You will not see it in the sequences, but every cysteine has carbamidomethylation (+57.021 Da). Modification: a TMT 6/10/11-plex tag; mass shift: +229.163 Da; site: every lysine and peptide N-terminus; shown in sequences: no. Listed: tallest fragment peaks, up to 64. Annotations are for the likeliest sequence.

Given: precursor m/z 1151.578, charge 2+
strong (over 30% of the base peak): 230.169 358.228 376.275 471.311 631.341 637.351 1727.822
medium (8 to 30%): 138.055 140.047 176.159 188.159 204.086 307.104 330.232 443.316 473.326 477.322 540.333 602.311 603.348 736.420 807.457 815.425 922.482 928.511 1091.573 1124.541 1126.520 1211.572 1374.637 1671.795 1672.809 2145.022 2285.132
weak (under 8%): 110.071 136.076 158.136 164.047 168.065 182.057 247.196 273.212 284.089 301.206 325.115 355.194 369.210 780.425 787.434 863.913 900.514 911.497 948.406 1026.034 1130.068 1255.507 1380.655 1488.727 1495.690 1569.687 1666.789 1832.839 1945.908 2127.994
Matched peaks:
intact tag: 230.17
b1: 358.23
b3: 631.34
b2: 471.31
y3: 637.35
y1: 376.28
y5: 807.46
a3: 603.35
a1: 330.23
y2: 477.32
y6: 922.48
b6: 928.51
y13: 1671.80
y9: 1211.57
y10: 1374.64
b5: 815.43
a2: 443.32
y4: 736.42
y8: 1124.54
b7: 1091.57
a6: 900.51
b11: 1495.69
Y immonium: 136.08
a5: 787.43
b10: 1380.66
Sequence: QLCPSLYSSDDAVCTK
Confidence: confident
Calculated mass: 2301.1387 Da | Intensity explained: 59% | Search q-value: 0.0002 | Organism: Nematostella vectensis | Measured neutral mass: 2301.141 Da

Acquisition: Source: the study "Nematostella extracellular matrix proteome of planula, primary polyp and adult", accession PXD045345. The sample was obtained from Nematostella vectensis. The proteins had been digested by trypsin. Instrument used: Q Exactive.